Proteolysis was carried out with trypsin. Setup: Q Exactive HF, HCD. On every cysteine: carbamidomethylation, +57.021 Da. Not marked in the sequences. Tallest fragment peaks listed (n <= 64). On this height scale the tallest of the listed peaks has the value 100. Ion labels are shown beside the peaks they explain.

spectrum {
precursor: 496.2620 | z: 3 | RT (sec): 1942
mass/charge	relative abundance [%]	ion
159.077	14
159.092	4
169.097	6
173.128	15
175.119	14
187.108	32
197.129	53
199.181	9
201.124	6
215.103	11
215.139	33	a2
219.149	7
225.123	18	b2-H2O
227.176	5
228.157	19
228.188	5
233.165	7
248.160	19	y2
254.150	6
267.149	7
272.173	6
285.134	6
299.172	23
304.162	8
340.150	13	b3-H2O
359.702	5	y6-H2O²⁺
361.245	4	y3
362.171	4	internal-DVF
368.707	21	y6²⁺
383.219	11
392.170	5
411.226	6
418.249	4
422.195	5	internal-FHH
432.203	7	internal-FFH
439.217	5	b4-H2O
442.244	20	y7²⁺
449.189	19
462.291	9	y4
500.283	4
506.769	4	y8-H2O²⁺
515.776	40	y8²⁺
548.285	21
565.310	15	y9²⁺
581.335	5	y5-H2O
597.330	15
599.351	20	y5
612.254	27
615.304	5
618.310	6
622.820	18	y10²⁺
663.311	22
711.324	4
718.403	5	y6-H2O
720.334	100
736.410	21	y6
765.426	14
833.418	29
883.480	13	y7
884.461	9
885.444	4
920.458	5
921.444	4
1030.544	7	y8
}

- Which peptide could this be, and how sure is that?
  #1 ELDVFFHHTLTK (99%)

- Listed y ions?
  y2, y3, y4, y5, y6, y7, y8, y9 and y10.

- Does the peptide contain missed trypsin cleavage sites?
  There are none.

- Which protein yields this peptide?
  Secretagogin (SCGN, F6VXU6), residues 36 to 47.

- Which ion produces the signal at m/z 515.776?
  The ion at m/z 515.776 is y8²⁺, corresponding to the last 8 residues (FFHHTLTK), charge 2+.